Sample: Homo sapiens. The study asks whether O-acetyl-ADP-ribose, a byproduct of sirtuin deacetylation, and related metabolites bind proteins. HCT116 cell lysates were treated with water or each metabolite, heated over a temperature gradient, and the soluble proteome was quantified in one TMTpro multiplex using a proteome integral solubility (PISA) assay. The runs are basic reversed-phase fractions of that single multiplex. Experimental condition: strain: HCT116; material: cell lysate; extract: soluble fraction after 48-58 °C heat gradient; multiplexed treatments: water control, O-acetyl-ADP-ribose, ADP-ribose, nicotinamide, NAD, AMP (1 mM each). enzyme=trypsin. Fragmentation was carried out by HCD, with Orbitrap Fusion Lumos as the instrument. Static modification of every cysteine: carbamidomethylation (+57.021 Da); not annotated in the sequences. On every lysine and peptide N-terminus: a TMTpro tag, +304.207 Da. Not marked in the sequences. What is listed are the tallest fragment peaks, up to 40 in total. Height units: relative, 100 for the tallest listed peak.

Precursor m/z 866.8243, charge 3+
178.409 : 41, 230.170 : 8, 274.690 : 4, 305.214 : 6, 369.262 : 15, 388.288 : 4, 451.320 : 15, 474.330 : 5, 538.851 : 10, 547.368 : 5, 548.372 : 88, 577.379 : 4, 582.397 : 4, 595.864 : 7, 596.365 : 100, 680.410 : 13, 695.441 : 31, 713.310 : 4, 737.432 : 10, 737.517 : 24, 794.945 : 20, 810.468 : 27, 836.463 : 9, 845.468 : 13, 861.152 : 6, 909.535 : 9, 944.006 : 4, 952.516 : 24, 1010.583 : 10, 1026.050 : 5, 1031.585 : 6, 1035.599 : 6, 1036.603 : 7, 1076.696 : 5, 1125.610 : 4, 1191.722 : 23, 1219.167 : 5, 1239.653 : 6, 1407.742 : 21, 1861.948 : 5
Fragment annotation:
y1: 451.320
y2: 548.372
y2 2+: 274.690
y3: 695.441
y4: 810.468
y5: 909.535
y6: 1010.583
y7: 1125.610
y8: 1239.653
y10: 1407.742
y14: 1861.948
b1: 737.517
b1 2+: 369.262
b3 2+: 474.330
b4: 1076.696
b4 2+: 538.851
b5: 1191.722
b5 2+: 596.365
b7 2+: 680.410
b8 2+: 737.432
b9 2+: 794.945
b10 2+: 845.468
b12 2+: 952.516
b13 2+: 1026.050
b10-H2O 2+: 836.463
b12-NH3 2+: 944.006
p-NH3 3+: 861.152
intact tag: 305.214
Candidate: KPIEDPANDTVDFPK
Conf.: 99%
Error: -0.5 ppm
Bond coverage: 12 of 14
Source protein: Catenin delta-1 (CTNND1, O60716)
Residues: 634-648